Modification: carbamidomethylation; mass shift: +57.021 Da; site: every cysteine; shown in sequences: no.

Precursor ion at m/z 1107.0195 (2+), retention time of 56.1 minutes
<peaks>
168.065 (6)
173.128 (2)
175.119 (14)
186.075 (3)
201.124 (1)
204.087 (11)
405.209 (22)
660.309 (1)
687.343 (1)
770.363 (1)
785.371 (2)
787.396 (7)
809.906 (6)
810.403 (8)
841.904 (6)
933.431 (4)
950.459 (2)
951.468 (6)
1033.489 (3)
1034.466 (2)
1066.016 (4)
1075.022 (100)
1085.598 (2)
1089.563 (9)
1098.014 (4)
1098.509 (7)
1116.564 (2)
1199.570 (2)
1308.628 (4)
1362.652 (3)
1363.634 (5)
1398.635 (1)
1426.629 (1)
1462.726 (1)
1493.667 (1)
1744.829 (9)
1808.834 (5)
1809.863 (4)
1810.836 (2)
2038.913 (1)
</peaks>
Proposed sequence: SIQSDRVCGLM(ox)YPGLDTER
Confidence: 90%
Also possible: none in contention
Calculated mass: 2212.0253 Da
Error: -0.4 ppm
Explained intensity: 77%
Bond coverage: 7 of 18
Species: Dreissena polymorpha
Labelled peaks: 1075.02 (prec-CH4SO++); 405.21 (y3); 175.12 (y1); 1744.83 (b16-CH4SO); 810.40 (y14-CH4SO++ iso1); 787.40 (y7); 1098.51 (prec-NH3++); 809.91 (y14-CH4SO++); 841.90 (y14++); 1363.63 (y12-CH4SO); 1808.83 (b16); 1098.01 (prec-H2O++); 933.43 (y8-NH3); 1362.65 (b12-CH4SO); 1033.49 (y9-CH4SO); 950.46 (y8); 173.13 (a2); 201.12 (b2); 770.36 (y7-NH3); 687.34 (b6); 2038.91 (b18)

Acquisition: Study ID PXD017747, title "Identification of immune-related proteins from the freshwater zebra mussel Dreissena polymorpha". Sample source (organism): Dreissena polymorpha. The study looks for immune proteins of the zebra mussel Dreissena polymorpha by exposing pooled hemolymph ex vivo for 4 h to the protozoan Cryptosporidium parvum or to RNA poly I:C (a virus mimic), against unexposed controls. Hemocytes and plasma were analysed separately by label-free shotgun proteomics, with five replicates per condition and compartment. Enzymatic digestion was performed using trypsin. Mass spectrometer used: Q Exactive HF.